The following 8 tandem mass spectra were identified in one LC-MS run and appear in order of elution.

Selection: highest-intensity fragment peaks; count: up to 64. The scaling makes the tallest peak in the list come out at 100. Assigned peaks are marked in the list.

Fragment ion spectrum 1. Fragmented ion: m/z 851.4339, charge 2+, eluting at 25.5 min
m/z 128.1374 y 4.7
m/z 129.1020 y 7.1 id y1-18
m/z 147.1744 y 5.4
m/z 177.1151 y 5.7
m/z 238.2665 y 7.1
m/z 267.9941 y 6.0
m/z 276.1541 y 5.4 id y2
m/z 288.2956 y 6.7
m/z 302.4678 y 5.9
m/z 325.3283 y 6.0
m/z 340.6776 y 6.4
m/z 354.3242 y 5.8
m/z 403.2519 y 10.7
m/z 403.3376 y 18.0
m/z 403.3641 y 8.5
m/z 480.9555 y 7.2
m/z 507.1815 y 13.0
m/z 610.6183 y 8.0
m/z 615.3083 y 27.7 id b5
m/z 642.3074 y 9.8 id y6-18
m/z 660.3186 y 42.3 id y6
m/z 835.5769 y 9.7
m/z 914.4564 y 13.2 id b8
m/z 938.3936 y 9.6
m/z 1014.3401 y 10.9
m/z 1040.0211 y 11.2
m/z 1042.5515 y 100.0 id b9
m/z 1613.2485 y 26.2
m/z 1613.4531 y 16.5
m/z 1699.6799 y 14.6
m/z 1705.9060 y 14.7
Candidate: TIREDGELKPATDEK
Confidence: 0.90
Backbone bonds with an ion: 4 of 14
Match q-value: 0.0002

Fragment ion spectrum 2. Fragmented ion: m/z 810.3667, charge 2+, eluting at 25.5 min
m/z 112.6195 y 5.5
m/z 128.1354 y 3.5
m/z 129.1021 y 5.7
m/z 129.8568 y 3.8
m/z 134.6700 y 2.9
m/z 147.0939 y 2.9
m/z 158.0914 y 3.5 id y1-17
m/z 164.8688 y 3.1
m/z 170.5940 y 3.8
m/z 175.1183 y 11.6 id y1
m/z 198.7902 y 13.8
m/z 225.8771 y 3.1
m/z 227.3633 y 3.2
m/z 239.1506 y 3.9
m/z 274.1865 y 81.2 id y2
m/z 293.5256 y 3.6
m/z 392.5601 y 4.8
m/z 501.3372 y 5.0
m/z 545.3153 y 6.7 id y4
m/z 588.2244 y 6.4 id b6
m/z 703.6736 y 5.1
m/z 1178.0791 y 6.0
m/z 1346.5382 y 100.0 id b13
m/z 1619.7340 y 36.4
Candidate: (pyro)-QSSSNTESVGDRDVR
Confidence: 0.90
Backbone bonds with an ion: 4 of 14
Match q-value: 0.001

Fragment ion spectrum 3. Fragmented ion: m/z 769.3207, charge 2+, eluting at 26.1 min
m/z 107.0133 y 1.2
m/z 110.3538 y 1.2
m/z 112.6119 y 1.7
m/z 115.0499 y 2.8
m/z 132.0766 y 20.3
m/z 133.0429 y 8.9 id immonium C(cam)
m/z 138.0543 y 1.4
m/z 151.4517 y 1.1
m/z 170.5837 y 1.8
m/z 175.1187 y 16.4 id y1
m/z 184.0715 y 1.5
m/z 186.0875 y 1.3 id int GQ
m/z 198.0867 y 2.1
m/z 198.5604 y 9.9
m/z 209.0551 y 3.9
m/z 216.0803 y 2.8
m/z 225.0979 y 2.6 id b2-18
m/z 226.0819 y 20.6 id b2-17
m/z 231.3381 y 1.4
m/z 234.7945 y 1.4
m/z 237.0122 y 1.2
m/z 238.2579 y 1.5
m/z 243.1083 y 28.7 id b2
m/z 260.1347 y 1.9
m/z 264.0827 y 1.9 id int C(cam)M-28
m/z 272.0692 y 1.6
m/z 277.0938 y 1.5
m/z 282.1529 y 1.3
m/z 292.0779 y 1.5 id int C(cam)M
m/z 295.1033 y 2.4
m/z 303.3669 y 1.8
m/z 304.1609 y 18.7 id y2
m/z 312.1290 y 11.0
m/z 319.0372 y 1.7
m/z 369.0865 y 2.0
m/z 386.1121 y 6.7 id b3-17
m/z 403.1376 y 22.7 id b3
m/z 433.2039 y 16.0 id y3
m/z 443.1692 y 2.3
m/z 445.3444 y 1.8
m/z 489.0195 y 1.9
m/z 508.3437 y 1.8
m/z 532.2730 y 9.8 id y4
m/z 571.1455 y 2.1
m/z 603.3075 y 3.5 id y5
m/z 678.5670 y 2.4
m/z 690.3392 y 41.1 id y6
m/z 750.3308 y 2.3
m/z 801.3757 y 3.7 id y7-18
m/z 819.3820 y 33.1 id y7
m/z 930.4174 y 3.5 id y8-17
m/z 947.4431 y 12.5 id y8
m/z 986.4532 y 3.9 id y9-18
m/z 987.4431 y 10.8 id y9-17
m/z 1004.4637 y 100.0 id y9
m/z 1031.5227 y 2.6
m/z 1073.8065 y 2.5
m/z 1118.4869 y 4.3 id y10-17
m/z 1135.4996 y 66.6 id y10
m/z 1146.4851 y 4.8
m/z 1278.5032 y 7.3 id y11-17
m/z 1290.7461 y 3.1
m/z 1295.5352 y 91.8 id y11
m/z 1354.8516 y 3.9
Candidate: NQC(cam)MGQESAVEER
Confidence: 0.99
Backbone bonds with an ion: 11 of 12
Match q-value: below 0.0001

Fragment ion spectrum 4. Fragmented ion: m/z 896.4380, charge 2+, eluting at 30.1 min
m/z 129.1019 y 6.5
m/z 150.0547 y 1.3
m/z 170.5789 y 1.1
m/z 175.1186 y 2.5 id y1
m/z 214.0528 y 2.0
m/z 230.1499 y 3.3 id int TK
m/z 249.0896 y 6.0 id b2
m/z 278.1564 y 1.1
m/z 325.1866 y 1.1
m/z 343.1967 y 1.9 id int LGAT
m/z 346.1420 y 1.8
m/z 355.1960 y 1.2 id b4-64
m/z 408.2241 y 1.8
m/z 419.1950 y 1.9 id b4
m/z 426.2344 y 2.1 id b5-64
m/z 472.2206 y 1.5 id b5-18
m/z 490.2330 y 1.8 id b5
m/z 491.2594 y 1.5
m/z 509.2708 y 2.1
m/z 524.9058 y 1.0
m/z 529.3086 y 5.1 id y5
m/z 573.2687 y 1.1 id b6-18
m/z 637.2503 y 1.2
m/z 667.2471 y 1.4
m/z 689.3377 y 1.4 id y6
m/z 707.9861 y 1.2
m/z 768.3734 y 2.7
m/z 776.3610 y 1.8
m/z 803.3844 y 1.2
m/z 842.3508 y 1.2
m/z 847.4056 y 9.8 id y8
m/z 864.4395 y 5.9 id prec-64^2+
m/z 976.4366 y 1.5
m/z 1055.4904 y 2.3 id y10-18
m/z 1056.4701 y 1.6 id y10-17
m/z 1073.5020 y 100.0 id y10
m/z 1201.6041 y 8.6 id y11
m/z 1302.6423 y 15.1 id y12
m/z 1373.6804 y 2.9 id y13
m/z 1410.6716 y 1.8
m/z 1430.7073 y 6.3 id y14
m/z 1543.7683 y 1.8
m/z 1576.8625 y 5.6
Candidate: TM(ox)LGATKPEASC(cam)PGSIR
Confidence: 0.99
Backbone bonds with an ion: 10 of 16
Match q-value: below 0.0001

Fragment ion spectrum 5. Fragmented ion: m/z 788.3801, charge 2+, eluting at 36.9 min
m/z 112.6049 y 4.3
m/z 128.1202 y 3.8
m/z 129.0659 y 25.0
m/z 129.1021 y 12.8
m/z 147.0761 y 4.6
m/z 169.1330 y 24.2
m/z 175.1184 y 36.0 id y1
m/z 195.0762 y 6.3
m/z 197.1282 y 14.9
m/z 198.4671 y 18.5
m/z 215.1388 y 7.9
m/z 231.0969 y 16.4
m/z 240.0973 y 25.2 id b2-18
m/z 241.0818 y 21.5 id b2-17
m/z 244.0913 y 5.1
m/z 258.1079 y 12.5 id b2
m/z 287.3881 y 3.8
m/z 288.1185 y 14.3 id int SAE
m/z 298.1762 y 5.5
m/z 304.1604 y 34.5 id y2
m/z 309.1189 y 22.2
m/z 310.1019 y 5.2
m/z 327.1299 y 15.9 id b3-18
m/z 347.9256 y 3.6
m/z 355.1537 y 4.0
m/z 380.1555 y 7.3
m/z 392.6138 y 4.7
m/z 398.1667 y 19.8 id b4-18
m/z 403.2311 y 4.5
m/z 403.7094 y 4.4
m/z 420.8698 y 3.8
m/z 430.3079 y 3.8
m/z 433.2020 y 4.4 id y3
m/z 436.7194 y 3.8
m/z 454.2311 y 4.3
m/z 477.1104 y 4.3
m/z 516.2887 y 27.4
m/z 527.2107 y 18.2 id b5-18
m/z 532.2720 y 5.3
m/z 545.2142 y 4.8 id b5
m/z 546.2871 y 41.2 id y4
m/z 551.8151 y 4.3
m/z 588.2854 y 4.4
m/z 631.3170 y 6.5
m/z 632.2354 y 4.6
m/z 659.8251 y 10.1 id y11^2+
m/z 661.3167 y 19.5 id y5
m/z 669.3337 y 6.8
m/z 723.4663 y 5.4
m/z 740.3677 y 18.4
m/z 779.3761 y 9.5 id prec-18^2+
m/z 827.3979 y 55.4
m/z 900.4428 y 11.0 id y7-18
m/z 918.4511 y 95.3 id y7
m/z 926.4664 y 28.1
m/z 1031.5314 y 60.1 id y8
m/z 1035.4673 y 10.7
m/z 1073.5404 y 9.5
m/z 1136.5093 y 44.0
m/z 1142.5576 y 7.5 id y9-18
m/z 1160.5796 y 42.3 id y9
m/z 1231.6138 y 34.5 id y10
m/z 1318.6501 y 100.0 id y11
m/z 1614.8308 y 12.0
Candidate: EQSAEIEKDLEER
Confidence: 0.99
Backbone bonds with an ion: 10 of 12
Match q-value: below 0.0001

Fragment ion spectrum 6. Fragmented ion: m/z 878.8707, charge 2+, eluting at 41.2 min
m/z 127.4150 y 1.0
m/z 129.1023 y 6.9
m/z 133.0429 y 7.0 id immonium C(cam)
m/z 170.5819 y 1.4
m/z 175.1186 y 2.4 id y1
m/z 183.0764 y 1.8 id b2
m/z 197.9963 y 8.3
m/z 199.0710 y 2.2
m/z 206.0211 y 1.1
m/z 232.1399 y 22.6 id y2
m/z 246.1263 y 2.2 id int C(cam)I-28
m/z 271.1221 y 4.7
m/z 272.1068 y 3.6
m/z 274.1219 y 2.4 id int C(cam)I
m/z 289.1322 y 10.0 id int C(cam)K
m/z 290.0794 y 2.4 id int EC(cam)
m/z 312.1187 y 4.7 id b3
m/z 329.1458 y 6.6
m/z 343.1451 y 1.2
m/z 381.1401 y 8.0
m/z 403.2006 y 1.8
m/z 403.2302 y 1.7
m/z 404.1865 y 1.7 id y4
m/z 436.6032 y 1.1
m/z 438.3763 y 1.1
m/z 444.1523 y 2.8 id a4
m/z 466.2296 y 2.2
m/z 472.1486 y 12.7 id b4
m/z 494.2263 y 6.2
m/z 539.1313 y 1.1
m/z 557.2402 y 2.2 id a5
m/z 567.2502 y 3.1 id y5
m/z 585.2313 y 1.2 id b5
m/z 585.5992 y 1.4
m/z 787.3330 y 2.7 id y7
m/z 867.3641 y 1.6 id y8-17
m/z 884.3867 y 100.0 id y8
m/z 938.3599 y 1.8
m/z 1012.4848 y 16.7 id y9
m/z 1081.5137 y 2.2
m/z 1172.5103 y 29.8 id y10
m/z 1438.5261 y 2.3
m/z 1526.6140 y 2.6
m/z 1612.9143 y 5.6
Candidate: (pyro)-QAEC(cam)IC(cam)KPGYYGDGR
Confidence: 0.99
Backbone bonds with an ion: 11 of 14
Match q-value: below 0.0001

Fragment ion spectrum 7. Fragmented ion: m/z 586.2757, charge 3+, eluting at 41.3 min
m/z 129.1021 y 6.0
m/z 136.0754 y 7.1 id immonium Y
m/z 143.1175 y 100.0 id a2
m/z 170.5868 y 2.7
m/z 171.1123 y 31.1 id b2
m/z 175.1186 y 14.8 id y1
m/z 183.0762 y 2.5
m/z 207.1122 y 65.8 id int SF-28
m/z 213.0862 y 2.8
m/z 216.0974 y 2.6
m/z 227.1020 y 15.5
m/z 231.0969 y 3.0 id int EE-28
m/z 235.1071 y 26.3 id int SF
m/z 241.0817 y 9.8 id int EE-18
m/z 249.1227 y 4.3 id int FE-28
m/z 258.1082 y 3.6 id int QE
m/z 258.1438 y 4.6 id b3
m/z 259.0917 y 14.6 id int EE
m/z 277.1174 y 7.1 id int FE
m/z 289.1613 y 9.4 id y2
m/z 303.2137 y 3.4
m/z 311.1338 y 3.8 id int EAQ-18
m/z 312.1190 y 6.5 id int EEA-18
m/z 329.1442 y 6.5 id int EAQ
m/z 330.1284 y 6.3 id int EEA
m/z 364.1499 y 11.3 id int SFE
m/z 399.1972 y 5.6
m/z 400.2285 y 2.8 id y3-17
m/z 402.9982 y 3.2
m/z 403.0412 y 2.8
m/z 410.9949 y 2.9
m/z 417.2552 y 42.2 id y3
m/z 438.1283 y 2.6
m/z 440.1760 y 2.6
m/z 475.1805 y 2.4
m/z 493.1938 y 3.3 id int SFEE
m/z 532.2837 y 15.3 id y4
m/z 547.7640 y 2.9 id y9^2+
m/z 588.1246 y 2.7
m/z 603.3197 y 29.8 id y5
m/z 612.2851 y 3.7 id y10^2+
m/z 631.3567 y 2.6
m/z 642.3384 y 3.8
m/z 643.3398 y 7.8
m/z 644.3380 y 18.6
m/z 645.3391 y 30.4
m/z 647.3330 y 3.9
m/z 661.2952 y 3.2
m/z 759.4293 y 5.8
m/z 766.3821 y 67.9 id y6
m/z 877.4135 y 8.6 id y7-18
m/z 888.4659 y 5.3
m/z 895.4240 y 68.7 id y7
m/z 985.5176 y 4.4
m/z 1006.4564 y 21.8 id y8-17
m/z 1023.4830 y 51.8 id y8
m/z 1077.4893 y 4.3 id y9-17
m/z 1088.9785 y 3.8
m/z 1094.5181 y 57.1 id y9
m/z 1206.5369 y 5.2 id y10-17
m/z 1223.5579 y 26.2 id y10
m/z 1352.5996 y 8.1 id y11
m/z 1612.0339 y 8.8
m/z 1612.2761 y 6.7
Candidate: AVSFEEAQEYADKNR
Confidence: 0.99
Backbone bonds with an ion: 13 of 14
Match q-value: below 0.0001

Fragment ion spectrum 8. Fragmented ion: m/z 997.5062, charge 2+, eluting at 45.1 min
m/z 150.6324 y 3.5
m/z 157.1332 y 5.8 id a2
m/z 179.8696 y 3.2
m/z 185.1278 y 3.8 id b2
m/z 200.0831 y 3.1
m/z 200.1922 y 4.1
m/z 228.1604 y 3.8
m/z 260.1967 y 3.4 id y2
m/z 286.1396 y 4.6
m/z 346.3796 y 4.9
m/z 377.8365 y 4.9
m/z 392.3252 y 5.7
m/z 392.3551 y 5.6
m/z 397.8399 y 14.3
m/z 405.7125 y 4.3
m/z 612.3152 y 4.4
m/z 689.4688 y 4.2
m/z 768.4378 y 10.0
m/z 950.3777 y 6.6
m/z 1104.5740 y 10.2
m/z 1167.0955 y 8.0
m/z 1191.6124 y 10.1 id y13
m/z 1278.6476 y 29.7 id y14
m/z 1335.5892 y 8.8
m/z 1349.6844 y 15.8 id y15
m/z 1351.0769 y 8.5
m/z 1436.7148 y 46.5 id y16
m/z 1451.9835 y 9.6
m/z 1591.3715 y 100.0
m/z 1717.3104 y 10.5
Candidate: AISNTASASSSSGGGGTDLLLK
Confidence: 0.90
Backbone bonds with an ion: 6 of 21
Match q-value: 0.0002

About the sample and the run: Biological source: Schistosoma mansoni. Conditions of this sample: material: esophageal fragment of adult worm; time: adult, 45 days after mouse infection. Digestion of the proteins employed trypsin. The experiment used Q Exactive HF as its mass spectrometer.